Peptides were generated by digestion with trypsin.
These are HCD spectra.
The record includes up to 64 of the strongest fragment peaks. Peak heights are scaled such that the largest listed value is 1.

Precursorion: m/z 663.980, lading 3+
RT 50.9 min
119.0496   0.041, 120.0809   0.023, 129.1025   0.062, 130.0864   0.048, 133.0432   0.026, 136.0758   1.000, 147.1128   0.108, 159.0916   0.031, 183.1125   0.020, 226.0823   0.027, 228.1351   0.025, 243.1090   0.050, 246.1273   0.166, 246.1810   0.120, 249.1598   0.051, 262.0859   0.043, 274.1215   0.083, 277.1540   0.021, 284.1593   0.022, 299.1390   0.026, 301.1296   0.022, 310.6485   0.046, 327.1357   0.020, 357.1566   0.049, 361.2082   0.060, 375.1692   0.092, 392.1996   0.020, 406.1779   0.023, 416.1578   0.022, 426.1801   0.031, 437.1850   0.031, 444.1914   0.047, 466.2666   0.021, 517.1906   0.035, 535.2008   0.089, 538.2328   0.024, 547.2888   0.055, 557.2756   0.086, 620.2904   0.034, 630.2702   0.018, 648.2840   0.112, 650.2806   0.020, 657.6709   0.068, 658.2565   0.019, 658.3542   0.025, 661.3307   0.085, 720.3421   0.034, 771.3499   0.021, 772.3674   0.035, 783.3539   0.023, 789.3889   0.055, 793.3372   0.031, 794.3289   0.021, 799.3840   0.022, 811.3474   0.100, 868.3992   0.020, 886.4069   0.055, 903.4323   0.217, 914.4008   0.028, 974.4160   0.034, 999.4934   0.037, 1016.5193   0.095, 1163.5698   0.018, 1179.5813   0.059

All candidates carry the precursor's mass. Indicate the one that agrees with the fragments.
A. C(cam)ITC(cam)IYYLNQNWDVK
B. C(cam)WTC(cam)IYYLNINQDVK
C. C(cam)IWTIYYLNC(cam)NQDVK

A = C(cam)ITC(cam)IYYLNQNWDVK.

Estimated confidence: 99%
Peak identities:
y1 +K 147.1128
y2 +V 246.1810
y3 +D 361.2082
y4 +W 547.2888
y5 +N 661.3307
y6 +Q 789.3889
y7 +N 903.4323
y8 +L 1016.5193
y9 +Y 1179.5813
b2 +C(cam)I 274.1215
b3 +T 375.1692
b4 +C(cam) 535.2008
b5 +I 648.2840
b6 +Y 811.3474
b7 +Y 974.4160
y1-H2O 129.1025
y1-NH3 130.0864
y6-NH3 772.3674
y7-NH3 886.4069
y8-NH3 999.4934
y12-H2O^2 799.3840
b3-H2O 357.1566
b4-H2O 517.1906
b5-H2O 630.2702
b6-H2O 793.3372
a1 133.0432
a2 246.1273
a5 620.2904
a6 783.3539
internal LN 228.1351
internal NQ 243.1090
internal IY-CO 249.1598
internal TC(cam) 262.0859
internal IY 277.1540
internal YY-CO 299.1390
internal NW 301.1296
internal YY 327.1357
internal NWD 416.1578
internal C(cam)IY 437.1850
internal TC(cam)IY 538.2328
immonium Y 136.0758
immonium W 159.0916